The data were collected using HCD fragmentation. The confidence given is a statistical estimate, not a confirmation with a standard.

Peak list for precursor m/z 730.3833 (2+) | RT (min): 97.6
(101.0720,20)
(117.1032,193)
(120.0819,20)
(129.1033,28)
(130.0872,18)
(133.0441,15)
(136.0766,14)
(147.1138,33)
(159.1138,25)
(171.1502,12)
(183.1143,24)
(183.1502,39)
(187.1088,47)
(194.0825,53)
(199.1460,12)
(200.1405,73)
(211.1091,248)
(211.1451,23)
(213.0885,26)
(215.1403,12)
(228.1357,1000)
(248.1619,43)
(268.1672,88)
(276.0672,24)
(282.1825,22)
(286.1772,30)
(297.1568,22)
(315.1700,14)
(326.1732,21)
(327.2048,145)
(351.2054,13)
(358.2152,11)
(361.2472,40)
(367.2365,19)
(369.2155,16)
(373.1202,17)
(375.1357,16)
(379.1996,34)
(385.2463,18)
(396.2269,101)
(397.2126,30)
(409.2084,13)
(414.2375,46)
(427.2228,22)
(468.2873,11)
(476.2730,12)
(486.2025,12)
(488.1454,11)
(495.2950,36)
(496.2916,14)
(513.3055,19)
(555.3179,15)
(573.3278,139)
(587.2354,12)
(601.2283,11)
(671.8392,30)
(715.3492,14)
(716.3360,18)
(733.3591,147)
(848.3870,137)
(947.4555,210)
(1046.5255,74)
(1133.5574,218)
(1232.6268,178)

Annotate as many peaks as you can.
- 147.1138: y1
- 248.1619: y2
- 361.2472: y3
- 476.2730: y4
- 573.3278: y5
- 733.3591: y6
- 848.3870: y7
- 947.4555: y8
- 1046.5255: y9
- 1133.5574: y10
- 1232.6268: y11
- 228.1357: b2
- 327.2048: b3
- 414.2375: b4
- 513.3055: b5
- 129.1033: y1-H2O
- 130.0872: y1-NH3
- 555.3179: y5-H2O
- 715.3492: y6-H2O
- 716.3360: y6-NH3
- 671.8392: y12-H2O^2
- 211.1091: b2-NH3
- 396.2269: b4-H2O
- 397.2126: b4-NH3
- 495.2950: b5-H2O
- 200.1405: a2
- 159.1138: internal VS-CO
- 171.1502: internal VV-CO
- 187.1088: internal VS
- 199.1460: internal VV
- 213.0885: internal PD
- 215.1403: internal LT
- 268.1672: internal VSV-H2O
- 276.0672: internal DC[+57.0215]
- 286.1772: internal VSV
- 297.1568: internal QVS-H2O
- 315.1700: internal QVS
- 326.1732: internal PDL
- 373.1202: internal DC[+57.0215]P
- 375.1357: internal VDC[+57.0215]
- 385.2463: internal VSVV
- 427.2228: internal PDLT
- 486.2025: internal C[+57.0215]PDL
- 488.1454: internal DC[+57.0215]PD
- 101.0720: immonium Q
- 133.0441: immonium C(cam)

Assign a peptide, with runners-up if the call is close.
VQVSVVDC[+57.0215]PDLTK
How sure: very strong, 99%

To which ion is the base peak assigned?
Peak at m/z 228.1357, assigned b2: the first 2 residues (VQ), charge 1+.